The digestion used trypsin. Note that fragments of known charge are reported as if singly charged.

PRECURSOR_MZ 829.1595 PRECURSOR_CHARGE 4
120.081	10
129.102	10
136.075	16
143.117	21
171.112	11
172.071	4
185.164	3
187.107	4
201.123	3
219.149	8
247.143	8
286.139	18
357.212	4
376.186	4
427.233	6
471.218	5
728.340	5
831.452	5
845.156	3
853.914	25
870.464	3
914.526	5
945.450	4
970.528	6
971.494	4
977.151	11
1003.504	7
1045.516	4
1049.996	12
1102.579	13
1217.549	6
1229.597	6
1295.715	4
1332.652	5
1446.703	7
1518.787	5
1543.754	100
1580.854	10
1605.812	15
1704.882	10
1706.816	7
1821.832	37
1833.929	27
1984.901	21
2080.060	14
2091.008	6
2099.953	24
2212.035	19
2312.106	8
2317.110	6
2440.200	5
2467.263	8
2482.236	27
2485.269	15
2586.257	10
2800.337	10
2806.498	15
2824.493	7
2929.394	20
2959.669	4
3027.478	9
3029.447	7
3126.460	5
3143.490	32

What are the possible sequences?
  GLDVEDVKFVINYDYPNSSEDYIHRIGR 99%

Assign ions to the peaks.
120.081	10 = F immonium
129.102	10 = unassigned
136.075	16 = Y immonium
143.117	21 = a2
171.112	11 = b2
172.071	4 = unassigned
185.164	3 = unassigned
187.107	4 = unassigned
201.123	3 = unassigned
219.149	8 = int(FV-CO)
247.143	8 = int(FV)
286.139	18 = b3
357.212	4 = unassigned
376.186	4 = unassigned
427.233	6 = unassigned
471.218	5 = unassigned
728.340	5 = b7
831.452	5 = unassigned
845.156	3 = unassigned
853.914	25 = y14++
870.464	3 = unassigned
914.526	5 = y7
945.450	4 = unassigned
970.528	6 = unassigned
971.494	4 = unassigned
977.151	11 = y24+++
1003.504	7 = b9
1045.516	4 = unassigned
1049.996	12 = unassigned
1102.579	13 = b10
1217.549	6 = unassigned
1229.597	6 = y20++
1295.715	4 = unassigned
1332.652	5 = y11
1446.703	7 = y12
1518.787	5 = unassigned
1543.754	100 = y13
1580.854	10 = unassigned
1605.812	15 = unassigned
1704.882	10 = unassigned
1706.816	7 = y14
1821.832	37 = y15
1833.929	27 = unassigned
1984.901	21 = y16
2080.060	14 = unassigned
2091.008	6 = unassigned
2099.953	24 = unassigned
2212.035	19 = y18
2312.106	8 = unassigned
2317.110	6 = unassigned
2440.200	5 = unassigned
2467.263	8 = unassigned
2482.236	27 = unassigned
2485.269	15 = unassigned
2586.257	10 = y21
2800.337	10 = y23
2806.498	15 = unassigned
2824.493	7 = unassigned
2929.394	20 = y24
2959.669	4 = unassigned
3027.478	9 = unassigned
3029.447	7 = unassigned
3126.460	5 = y26-NH3
3143.490	32 = y26

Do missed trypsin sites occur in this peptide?
2, namely after K8 and R25.

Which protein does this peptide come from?
Probable ATP-dependent RNA helicase DDX5 (DDX5, P17844, Homo sapiens), residues 404 to 431; number of other genes with the same peptide: 1.